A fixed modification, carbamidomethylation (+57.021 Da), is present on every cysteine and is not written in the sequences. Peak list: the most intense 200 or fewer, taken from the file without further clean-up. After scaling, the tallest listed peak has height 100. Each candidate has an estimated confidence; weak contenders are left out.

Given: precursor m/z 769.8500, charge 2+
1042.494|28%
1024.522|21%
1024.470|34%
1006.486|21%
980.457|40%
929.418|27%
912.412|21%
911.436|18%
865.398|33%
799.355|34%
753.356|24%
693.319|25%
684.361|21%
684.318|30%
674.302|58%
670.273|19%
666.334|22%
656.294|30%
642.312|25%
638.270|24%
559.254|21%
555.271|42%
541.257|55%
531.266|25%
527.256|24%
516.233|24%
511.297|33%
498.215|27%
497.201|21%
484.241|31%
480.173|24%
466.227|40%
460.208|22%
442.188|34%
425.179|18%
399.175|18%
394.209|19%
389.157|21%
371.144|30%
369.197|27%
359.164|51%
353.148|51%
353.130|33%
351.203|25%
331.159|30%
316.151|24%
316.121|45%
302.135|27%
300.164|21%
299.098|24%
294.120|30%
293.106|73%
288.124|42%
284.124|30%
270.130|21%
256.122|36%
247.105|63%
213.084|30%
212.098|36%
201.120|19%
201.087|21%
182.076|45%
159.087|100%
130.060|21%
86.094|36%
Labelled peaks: 497.201 y3; 865.398 y7; 460.208 b5; 674.302 b7; 929.418 b10; 1042.494 b11; 293.106 y2-H2O; 212.098 b3-H2O; 442.188 b5-H2O; 541.257 b6-H2O; 656.294 b7-H2O; 753.356 b8-H2O; 1024.470 b11-H2O; 86.094 imm L/I
Rank 1: ASAETVDPASLWEY - highly likely, 90%
Theoretical neutral mass: 1537.6937 Da; Precursor mass error: -5.3 ppm; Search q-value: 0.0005; Protein: Fascin (FSCN1, Q16658); Residues: 480-493; Species: Homo sapiens; Precursor neutral mass: 1537.685 Da

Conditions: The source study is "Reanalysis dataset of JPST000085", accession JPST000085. Taxonomy: Homo sapiens. Sample details: strain: 585A1 induced pluripotent stem cell line; material: cells. The peptides come from proteins digested with trypsin. Data were collected on TripleTOF 5600.